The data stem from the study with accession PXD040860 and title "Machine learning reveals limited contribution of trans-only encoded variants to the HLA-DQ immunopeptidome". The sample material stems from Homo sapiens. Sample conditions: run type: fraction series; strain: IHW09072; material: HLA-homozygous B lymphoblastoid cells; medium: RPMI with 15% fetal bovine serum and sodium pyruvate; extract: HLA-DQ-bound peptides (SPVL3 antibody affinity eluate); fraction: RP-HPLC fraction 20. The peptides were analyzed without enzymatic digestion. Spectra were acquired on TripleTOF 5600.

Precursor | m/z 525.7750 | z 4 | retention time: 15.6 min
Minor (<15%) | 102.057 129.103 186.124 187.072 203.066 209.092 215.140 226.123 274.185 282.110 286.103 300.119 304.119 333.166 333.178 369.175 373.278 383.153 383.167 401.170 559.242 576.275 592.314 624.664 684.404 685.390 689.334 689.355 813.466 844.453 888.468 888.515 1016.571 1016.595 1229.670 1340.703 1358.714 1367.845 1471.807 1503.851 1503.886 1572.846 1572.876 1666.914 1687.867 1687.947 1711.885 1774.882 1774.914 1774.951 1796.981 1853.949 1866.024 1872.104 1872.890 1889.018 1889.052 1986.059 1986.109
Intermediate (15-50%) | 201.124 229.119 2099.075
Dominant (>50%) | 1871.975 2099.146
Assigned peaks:
y3	333.18
y5	576.28
y6	689.36
y8	888.47
y9	1016.57
y11	1229.67
y12	1358.71
y13	1471.81
y14	1572.85
y15	1687.87
y15(2+)	844.45
y16	1774.91
y16(3+)	592.31
y17	1871.98
y17(3+)	624.66
b2	229.12
y2-18	187.07
y5-17	559.24
y12-18	1340.70
y17-18	1853.95
a2	201.12
int(SD)	203.07
int(TI)	215.14
int(PSD-18)	282.11
int(SDT-18)	286.10
int(PSD)	300.12
int(SDT)	304.12
int(PSDT)	401.17
imm E	102.06
Sequence: VEPSDTIENVKAKIQDKEG (confidence 99%)
Formula: C89H150N24O34 | Calculated monoisotopic mass: 2099.0746 Da | Precursor mass error: -1.8 ppm | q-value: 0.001 | Observed mass: 2099.071 Da | Residues the ladder does not order: V1-E2, N9-V10, A12-K13, Q15-D16, K17-G19